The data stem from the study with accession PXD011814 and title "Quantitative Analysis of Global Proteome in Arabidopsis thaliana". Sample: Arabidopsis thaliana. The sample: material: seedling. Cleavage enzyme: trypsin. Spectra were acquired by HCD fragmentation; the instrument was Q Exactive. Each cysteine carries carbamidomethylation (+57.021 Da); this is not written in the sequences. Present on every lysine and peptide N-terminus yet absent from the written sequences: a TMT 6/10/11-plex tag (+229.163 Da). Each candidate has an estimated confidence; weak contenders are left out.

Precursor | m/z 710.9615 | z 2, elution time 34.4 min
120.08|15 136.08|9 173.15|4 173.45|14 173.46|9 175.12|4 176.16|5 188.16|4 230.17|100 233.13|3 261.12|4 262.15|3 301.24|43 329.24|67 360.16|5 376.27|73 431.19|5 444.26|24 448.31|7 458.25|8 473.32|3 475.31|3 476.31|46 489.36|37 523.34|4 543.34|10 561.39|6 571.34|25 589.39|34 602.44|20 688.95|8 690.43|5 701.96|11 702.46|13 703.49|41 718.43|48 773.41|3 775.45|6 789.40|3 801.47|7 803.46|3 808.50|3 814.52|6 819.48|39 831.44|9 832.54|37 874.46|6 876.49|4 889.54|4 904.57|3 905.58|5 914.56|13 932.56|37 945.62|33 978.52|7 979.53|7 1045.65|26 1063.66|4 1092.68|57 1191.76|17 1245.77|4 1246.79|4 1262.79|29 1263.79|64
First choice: VFLETLIK, 99%
Modifications: only the fixed ones | Formula: C63[13C]8H119N11[15N]2O16 | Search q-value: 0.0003 | Precursor neutral mass: 1419.908 Da | Stretches of unproven order: none
Marked peaks:
120.08|15(Imm-F) 136.08|9(?) 173.15|4(?) 173.45|14(?) 173.46|9(?) 175.12|4(?) 176.16|5(?) 188.16|4(?) 230.17|100(intact tag) 233.13|3(?) 261.12|4(?) 262.15|3(?) 301.24|43(a1) 329.24|67(b1) 360.16|5(?) 376.27|73(y1) 431.19|5(?) 444.26|24(?) 448.31|7(a2) 458.25|8(?) 473.32|3(?) 475.31|3(?) 476.31|46(b2) 489.36|37(y2) 523.34|4(?) 543.34|10(?) 561.39|6(a3) 571.34|25(?) 589.39|34(b3) 602.44|20(y3) 688.95|8(?) 690.43|5(a4) 701.96|11(precursor-H2O++) 702.46|13(precursor-H2O++ isotope) 703.49|41(y4) 718.43|48(b4) 773.41|3(?) 775.45|6(?) 789.40|3(?) 801.47|7(b5-H2O) 803.46|3(?) 808.50|3(?) 814.52|6(y5-H2O) 819.48|39(b5) 831.44|9(?) 832.54|37(y5) 874.46|6(?) 876.49|4(?) 889.54|4(?) 904.57|3(a6) 905.58|5(?) 914.56|13(b6-H2O) 932.56|37(b6) 945.62|33(y6) 978.52|7(?) 979.53|7(?) 1045.65|26(b7) 1063.66|4(?) 1092.68|57(y7) 1191.76|17(?) 1245.77|4(?) 1246.79|4(?) 1262.79|29(?) 1263.79|64(?)